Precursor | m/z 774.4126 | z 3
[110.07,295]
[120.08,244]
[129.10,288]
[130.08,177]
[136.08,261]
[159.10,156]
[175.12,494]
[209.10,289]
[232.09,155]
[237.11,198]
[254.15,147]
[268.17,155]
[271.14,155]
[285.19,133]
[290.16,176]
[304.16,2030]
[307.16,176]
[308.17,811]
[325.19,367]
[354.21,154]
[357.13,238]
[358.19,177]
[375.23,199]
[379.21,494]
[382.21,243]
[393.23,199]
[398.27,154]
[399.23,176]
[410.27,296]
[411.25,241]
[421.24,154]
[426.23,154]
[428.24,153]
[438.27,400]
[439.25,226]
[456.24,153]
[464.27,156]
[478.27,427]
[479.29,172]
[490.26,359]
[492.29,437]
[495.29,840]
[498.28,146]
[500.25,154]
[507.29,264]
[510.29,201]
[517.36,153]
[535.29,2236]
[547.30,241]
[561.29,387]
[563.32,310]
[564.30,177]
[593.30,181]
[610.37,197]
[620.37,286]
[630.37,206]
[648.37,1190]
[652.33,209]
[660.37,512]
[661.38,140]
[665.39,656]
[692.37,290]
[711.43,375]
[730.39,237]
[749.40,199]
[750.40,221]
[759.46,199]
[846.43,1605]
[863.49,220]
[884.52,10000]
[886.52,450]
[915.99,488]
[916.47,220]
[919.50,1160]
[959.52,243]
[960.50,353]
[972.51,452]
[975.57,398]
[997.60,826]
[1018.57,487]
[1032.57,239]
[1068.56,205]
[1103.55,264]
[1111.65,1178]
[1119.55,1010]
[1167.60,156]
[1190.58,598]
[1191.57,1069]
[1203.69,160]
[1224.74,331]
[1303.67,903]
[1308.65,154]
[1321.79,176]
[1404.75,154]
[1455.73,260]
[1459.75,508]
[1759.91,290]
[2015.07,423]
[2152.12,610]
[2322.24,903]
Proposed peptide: VAHALAEGLGVIAC[+57.0215]IGEKLDER
Confidence: very strong
Runners-up: none found
Mods: carbamidomethylation on C14; Formula: C100H169N29O32S; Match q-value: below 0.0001; Protein match: Triosephosphate isomerase (TPI1, P60174); Protein's organism: Homo sapiens; Neutral mass: 2320.216 Da; Residues whose order the peaks leave open: V1-H3, G16-E17, K18-D20
Annotation:
  110.07 immonium H
  175.12 y(1)
  290.16 b(3)-H2O
  304.16 y(2)
  308.17 b(3)
  379.21 b(4)
  393.23 int AHAL
  492.29 b(5)
  563.32 b(6)
  652.33 y(11)++
  660.37 y(5)
  692.37 b(7)
  730.39 y(13)++
  749.40 b(8)
  846.43 y(7)
  919.50 b(10)
  959.52 y(8)
  1018.57 b(11)
  1119.55 y(9)
  1190.58 y(10)
  1303.67 y(11)
  1459.75 y(13)

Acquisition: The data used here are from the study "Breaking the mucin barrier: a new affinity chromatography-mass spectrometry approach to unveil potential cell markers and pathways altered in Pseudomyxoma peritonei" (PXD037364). Organisms in this study: Homo sapiens and Trypanosoma cruzi cruzi. The study develops an affinity chromatography protocol to deplete glycoproteins, albumin and immunoglobulins from mucinous pseudomyxoma peritonei tumours so that their proteome can be measured. Soft and hard mucin samples from low- and high-grade tumours were compared with control appendix and normal colon tissue by SWATH label-free quantification. The proteins were cleaved with trypsin. MS used: TripleTOF 6600.